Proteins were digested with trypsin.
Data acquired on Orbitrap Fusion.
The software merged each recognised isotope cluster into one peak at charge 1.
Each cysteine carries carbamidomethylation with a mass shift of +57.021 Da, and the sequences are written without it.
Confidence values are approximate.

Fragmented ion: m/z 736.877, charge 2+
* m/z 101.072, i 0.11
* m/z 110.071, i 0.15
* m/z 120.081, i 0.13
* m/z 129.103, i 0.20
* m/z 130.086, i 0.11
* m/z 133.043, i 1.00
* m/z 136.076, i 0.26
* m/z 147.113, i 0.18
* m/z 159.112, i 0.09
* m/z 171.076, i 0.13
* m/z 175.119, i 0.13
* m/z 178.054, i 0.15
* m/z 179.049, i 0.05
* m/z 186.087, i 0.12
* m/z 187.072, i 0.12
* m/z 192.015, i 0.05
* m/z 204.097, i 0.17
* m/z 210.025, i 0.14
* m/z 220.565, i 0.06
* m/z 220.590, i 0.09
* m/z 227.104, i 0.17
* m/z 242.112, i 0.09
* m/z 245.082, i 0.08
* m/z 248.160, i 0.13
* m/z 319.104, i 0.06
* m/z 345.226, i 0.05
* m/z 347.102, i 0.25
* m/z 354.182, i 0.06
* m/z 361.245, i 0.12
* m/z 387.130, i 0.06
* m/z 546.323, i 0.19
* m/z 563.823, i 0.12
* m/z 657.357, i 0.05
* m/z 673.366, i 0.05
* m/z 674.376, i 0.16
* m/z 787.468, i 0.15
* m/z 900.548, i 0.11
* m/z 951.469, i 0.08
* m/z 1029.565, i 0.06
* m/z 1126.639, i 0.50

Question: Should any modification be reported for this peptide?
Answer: None to report.

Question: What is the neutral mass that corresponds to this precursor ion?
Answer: 1471.739 Da; that is (m/z − 1.00728) times 2.

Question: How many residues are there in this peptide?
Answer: It contains 13 residues.

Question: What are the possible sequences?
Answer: ADCPELLQGQLTK (0.99)

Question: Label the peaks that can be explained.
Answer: {"imm(Q)": 101.07, "y1-H2O": 129.10, "y1-NH3": 130.09, "imm(C(cam))": 133.04, "y1": 147.11, "b2": 187.07, "y2": 248.16, "a3": 319.10, "b3": 347.10, "y3": 361.25, "CPE internal": 387.13, "y5": 546.32, "y10²⁺": 563.82, "y6-NH3": 657.36, "y6": 674.38, "y7": 787.47, "y8": 900.55, "y10": 1126.64}

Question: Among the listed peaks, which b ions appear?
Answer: b2 and b3.